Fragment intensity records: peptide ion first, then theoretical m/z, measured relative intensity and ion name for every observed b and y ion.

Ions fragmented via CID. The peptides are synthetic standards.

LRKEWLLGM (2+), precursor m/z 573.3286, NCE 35
207.080 <67> [y(2)]
264.169 <1> [b(4)^2]
270.192 <58> [b(2)]
320.164 <100> [y(3)]
357.208 <39> [b(5)^2]
398.287 <65> [b(3)]
413.750 <173> [b(6)^2]
433.248 <64> [y(4)]
438.736 <16> [y(7)^2]
470.292 <999> [b(7)^2]
498.803 <243> [b(8)^2]
516.787 <23> [y(8)^2]
527.330 <135> [b(4)]
619.327 <34> [y(5)]
713.409 <203> [b(5)]
748.370 <4> [y(6)]
826.493 <517> [b(6)]
876.465 <39> [y(7)]
939.577 <165> [b(7)]
996.599 <26> [b(8)]
1032.566 <3> [y(8)]

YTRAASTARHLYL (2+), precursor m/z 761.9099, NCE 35
265.118 <7> [b(2)]
295.165 <41> [y(2)]
376.190 <16> [b(7)^2]
408.249 <9> [y(3)]
421.219 <121> [b(3)]
489.759 <128> [b(9)^2]
492.257 <43> [b(4)]
516.285 <145> [y(9)^2]
545.308 <206> [y(4)]
558.289 <117> [b(10)^2]
563.294 <86> [b(5)]
614.831 <221> [b(11)^2]
650.326 <41> [b(6)]
680.378 <317> [y(12)^2]
696.363 <999> [b(12)^2]
701.409 <209> [y(5)]
751.373 <35> [b(7)]
772.446 <55> [y(6)]
822.410 <95> [b(8)]
873.494 <75> [y(7)]
960.526 <145> [y(8)]
978.512 <218> [b(9)]
1031.563 <214> [y(9)]
1102.600 <393> [y(10)]
1115.570 <4> [b(10)]
1258.702 <6> [y(11)]

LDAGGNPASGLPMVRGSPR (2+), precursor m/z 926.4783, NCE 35
272.172 <12> [y(2)]
300.155 <3> [b(3)]
357.177 <1> [b(4)]
359.204 <5> [y(3)]
414.198 <3> [b(5)]
416.225 <20> [y(4)]
506.790 <3> [y(9)^2]
528.241 <3> [b(6)]
535.300 <6> [y(10)^2]
572.326 <5> [y(5)]
614.335 <4> [y(12)^2]
625.294 <4> [b(7)]
662.861 <39> [y(13)^2]
671.395 <3> [y(6)]
696.331 <9> [b(8)]
747.380 <8> [b(16)^2]
776.904 <11> [y(16)^2]
783.363 <6> [b(9)]
790.896 <5> [b(17)^2]
802.435 <4> [y(7)]
812.423 <999> [y(17)^2]
839.422 <21> [b(18)^2]
840.385 <17> [b(10)]
869.936 <9> [y(18)^2]
899.488 <28> [y(8)]
953.469 <7> [b(11)]
1012.572 <2> [y(9)]
1050.521 <3> [b(12)]
1069.594 <6> [y(10)]
1156.625 <8> [y(11)]
1181.562 <6> [b(13)]
1227.663 <2> [y(12)]
1280.630 <2> [b(14)]
1324.715 <3> [y(13)]
1436.731 <7> [b(15)]
1438.758 <5> [y(14)]
1493.753 <1> [b(16)]
1495.780 <1> [y(15)]
1552.801 <1> [y(16)]
1580.785 <6> [b(17)]
1677.838 <5> [b(18)]

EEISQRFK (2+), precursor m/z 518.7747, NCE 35
147.113 <10> [y(1)]
259.092 <298> [b(2)]
289.674 <8> [y(4)^2]
294.181 <96> [y(2)]
333.190 <193> [y(5)^2]
372.177 <82> [b(3)]
372.188 <82> [b(6)^2]
389.732 <818> [y(6)^2]
445.722 <148> [b(7)^2]
450.282 <194> [y(3)]
454.253 <321> [y(7)^2]
459.209 <22> [b(4)]
578.341 <218> [y(4)]
587.267 <4> [b(5)]
665.373 <999> [y(5)]
743.368 <116> [b(6)]
778.457 <439> [y(6)]
890.437 <193> [b(7)]
907.500 <11> [y(7)]

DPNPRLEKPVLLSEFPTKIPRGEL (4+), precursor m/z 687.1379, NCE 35
213.087 <19> [b(2)]
261.145 <3> [y(2)]
271.504 <3> [y(7)^3]
286.164 <7> [y(5)^2]
305.187 <1> [y(8)^3]
318.166 <4> [y(3)]
327.130 <45> [b(3)]
347.188 <8> [b(6)^2]
386.561 <4> [y(10)^3]
406.753 <33> [y(7)^2]
420.575 <2> [b(11)^3]
424.183 <10> [b(4)]
457.277 <48> [y(8)^2]
458.270 <40> [b(12)^3]
458.586 <40> [y(12)^3]
474.267 <54> [y(4)]
475.756 <67> [b(8)^2]
487.280 <6> [b(13)^3]
496.280 <21> [y(13)^3]
505.803 <210> [y(9)^2]
524.283 <58> [b(9)^2]
530.295 <10> [b(14)^3]
566.998 <9> [y(15)^3]
571.320 <560> [y(5)]
573.817 <95> [b(10)^2]
579.317 <772> [b(15)^3]
579.338 <772> [y(10)^2]
580.284 <837> [b(5)]
630.359 <260> [b(11)^2]
642.047 <67> [y(17)^3]
643.859 <96> [y(11)^2]
645.351 <18> [b(17)^3]
693.368 <16> [b(6)]
722.756 <28> [y(19)^3]
730.417 <23> [b(13)^2]
743.917 <646> [y(13)^2]
794.938 <529> [b(14)^2]
800.459 <999> [y(14)^2]
810.129 <7> [b(21)^3]
812.499 <165> [y(7)]
822.410 <148> [b(7)]
829.136 <6> [b(22)^3]
845.155 <212> [y(22)^3]
849.993 <269> [y(15)^2]
868.473 <104> [b(15)^2]
877.506 <12> [y(23)^3]
898.519 <917> [y(16)^2]
913.547 <84> [y(8)]
916.999 <38> [b(16)^2]
950.505 <262> [b(8)]
962.567 <17> [y(17)^2]
967.523 <85> [b(17)^2]
1010.599 <171> [y(9)]
1027.088 <4> [y(18)^2]
1031.570 <78> [b(18)^2]
1047.558 <25> [b(9)]
1083.630 <11> [y(19)^2]
1136.639 <1> [b(20)^2]
1146.627 <10> [b(10)]
1157.668 <17> [y(10)]
1161.681 <6> [y(20)^2]
1214.689 <1> [b(21)^2]
1259.711 <3> [b(11)]
1286.710 <4> [y(11)]
1307.721 <1> [b(23)^2]
1372.795 <2> [b(12)]
1373.742 <11> [y(12)]
1459.827 <1> [b(13)]
1486.826 <1> [y(13)]
1588.869 <1> [b(14)]

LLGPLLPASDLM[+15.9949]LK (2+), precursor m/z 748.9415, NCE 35
227.175 <3> [b(2)]
260.197 <1> [y(2)]
284.197 <5> [b(3)]
381.250 <52> [b(4)]
397.210 <2> [y(7)^2]
407.232 <4> [y(3)]
445.736 <6> [y(8)^2]
494.334 <97> [b(5)]
502.278 <10> [y(9)^2]
520.316 <17> [y(4)]
558.820 <1> [y(10)^2]
607.347 <499> [y(11)^2]
607.418 <499> [b(6)]
635.857 <207> [y(12)^2]
692.399 <16> [y(13)^2]
704.471 <5> [b(7)]
722.375 <16> [y(6)]
775.508 <8> [b(8)]
793.412 <11> [y(7)]
862.540 <5> [b(9)]
890.465 <999> [y(8)]
977.567 <11> [b(10)]
1003.549 <72> [y(9)]
1090.651 <2> [b(11)]
1116.633 <8> [y(10)]
1213.686 <14> [y(11)]
1237.686 <4> [b(12)]
1270.708 <37> [y(12)]
1350.770 <6> [b(13)]
1383.792 <1> [y(13)]